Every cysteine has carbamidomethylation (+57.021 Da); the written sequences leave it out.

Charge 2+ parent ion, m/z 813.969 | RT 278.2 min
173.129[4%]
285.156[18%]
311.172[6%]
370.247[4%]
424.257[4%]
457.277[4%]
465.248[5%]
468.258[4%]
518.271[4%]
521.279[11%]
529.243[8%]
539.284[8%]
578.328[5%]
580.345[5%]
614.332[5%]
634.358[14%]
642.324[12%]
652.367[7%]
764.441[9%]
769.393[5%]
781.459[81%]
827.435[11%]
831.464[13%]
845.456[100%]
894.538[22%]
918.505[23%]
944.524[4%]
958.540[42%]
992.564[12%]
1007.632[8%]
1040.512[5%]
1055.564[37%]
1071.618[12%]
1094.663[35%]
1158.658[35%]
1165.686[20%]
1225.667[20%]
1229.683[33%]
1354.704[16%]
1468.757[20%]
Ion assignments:
y8 845.456
y8-CH4SO 781.459
y9 958.540
y11 1158.658
y11-CH4SO 1094.663
y12 1229.683
y9-CH4SO 894.538
b3 285.156
y6 634.358
y10 1071.618
PNLGM(ox)I internal 642.324
y5 521.279
PNLGM(ox) internal 529.243
y10-CH4SO 1007.632
b6-NH3 539.284
b7-NH3 652.367
y5-CH4SO 457.277
Best candidate: LGNLASLLPNLGM(ox)IGK (firm)
Calculated mass: 1625.9175 Da
Share of listed intensity explained: 65%
Backbone bonds with an ion: 8 of 15
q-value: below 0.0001
Measured neutral mass: 1625.923 Da
Residues whose order the peaks leave open: L1-N3, P9-N10, G12-K16

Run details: Organisms in this study: Homo sapiens and Toxoplasma gondii RH. Experimental condition: strain: RH AP2XII-1 mAID / AP2XI-2 mAID; material: infected human foreskin fibroblast cells; genotype: AP2XII-1 and AP2XI-2 conditional double knockdown (auxin-inducible degron); treatment: indole-3-acetic acid (AP2 depletion); time: 48 h; medium: DMEM with 10% fetal bovine serum. Enzyme: trypsin. MS used: Q Exactive HF.